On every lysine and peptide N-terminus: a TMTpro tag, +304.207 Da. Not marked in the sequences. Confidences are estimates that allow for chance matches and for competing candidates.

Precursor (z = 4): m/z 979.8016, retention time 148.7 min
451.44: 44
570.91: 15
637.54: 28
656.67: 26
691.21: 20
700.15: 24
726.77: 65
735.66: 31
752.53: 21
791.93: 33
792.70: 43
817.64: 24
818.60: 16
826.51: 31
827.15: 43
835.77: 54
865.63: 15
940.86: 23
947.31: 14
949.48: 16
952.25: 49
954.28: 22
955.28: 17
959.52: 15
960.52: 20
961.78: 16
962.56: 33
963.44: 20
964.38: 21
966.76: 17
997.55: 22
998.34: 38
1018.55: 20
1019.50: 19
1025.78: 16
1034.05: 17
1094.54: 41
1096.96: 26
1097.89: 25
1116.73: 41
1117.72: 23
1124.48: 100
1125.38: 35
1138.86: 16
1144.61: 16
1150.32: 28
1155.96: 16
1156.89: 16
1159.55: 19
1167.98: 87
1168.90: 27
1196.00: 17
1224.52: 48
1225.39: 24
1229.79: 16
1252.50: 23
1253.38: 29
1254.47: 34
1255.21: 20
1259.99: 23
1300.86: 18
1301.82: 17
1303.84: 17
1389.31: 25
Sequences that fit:
#1 LLGTQHGEGNSALSPLNPGELLIALHNIDSVK | secure
Modified residues: only the fixed ones
Monoisotopic mass: 3915.1715 Da
Precursor mass error: +1.5 ppm
Matched intensity: 44%
Cleavages seen: 18 of 31
Organism: Homo sapiens
Residues whose order the peaks leave open: L1-Q5, H6-E8, G9-N10, P15-L16, P18-L21, H26-N27, S30-V31
Ions assigned:
ion	m/z
y1	451.44
y3	637.54
y4	752.53
y5	865.63
y7	1116.73
y8	1229.79
y9	1300.86
y18²⁺	1124.48
y19²⁺	1167.98
y20²⁺	1224.52
y21²⁺	1259.99
b5	817.64
b8²⁺	570.91
b10²⁺	656.67
b11²⁺	700.15
b12²⁺	735.66
b13²⁺	791.93
b14²⁺	835.77
b16²⁺	940.86
b17²⁺	997.55
b21²⁺	1196.00
b22²⁺	1252.50
b5 iso1	818.60
y7 iso1	1117.72
y9 iso1	1301.82

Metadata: Sample from Homo sapiens. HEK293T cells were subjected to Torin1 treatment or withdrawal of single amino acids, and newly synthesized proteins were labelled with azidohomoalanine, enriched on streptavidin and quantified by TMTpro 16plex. Protease used: trypsin. Tandem mass spectra were obtained on Orbitrap Fusion Lumos by means of CID fragmentation. Fragment masses are of low resolution, good to about 0.5 m/z.